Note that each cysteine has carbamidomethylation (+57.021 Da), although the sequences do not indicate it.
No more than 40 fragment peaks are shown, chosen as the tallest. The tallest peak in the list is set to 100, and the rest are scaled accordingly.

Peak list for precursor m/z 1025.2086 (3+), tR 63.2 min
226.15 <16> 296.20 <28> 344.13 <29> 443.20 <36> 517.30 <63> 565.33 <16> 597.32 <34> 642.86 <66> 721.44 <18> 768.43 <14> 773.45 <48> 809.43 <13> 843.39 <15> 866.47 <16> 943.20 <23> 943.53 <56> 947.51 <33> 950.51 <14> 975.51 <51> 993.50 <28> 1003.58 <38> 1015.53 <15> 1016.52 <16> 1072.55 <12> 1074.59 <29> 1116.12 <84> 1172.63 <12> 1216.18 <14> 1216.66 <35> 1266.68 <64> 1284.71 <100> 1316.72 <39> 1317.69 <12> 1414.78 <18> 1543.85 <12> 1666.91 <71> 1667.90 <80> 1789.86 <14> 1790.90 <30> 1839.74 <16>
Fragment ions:
- y5, 517.30
- y7 +QK, 773.45
- y9 +SD, 975.51
- y10 +V, 1074.59
- y12 +PI, 1284.71
- y12 2+, 642.86
- y16, 1666.91
- y21 2+, 1116.12
- y24 2+ +TAE, 1266.68
- b3 +DMP, 344.13
- b4 +V, 443.20
- b8, 843.39
- internal-PK, 226.15
- internal-PVV, 296.20
- internal-PEPKI, 565.33
- internal-PVVTAE, 597.32
What it could be:
#1 DMPVVTAEPEPKIPDVAPIVSDQKPSVSK	fairly confident
Theoretical neutral mass: 3072.6053 Da
Error: -0.4 ppm
Matched intensity: 56%
Cleavages seen: 10 of 28
From protein: NK-tumor recognition protein (NKTR, P30414)
Taxon: Homo sapiens
Neutral mass: 3072.604 Da
Residues whose order the peaks leave open: D1-P3, T6-E8, P9-I13, P14-A17, P18-I19, S21-D22, Q23-K24, P25-K29

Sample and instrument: organism=Homo sapiens. The study identifies SUMO-2 target proteins whose SUMOylation changes under replication stress in human cells. U2OS cells expressing His10-SUMO-2 were treated with hydroxyurea for 0, 2 or 24 hours, with parental U2OS cells as purification control, in five biological replicates; a site-specific approach mapped SUMO-2 acceptor lysines. Conditions of this sample: strain: U2OS; treatment: untreated; time: 0 h; extract: His10-SUMO-2 conjugate purification (denaturing). The proteins had been digested by trypsin. Note that fragmentation was by HCD.